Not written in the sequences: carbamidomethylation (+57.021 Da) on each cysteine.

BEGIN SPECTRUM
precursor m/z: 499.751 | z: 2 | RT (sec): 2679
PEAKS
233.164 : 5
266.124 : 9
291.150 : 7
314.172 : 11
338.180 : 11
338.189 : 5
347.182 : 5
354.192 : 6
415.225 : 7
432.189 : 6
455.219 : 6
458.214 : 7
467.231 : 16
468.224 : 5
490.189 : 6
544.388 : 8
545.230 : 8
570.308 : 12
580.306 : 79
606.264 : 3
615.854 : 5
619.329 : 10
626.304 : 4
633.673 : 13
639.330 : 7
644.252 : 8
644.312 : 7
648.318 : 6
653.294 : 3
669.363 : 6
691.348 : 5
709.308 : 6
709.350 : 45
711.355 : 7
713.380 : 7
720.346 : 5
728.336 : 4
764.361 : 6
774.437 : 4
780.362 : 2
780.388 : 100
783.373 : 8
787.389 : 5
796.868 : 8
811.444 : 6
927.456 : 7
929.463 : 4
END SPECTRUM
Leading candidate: AFAELEYR
How sure: 0.99
PTMs: none | Elemental formula: C46H67N11O14 | Intensity explained: 53% | Cleavages seen: 6 of 7 | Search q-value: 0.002 | Precursor neutral mass: 997.487 Da
Fragment ions: 314.17 is int AEL, 338.18 is y2, 455.22 is y7-H2O(2+), 467.23 is y3, 580.31 is y4, 691.35 is y5-H2O, 709.35 is y5, 780.39 is y6, 927.46 is y7

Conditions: Sampled organism(s): Flavobacterium johnsoniae. Conditions of this sample: medium: CYE medium. Digestion was done with trypsin. The data come from timsTOF Pro.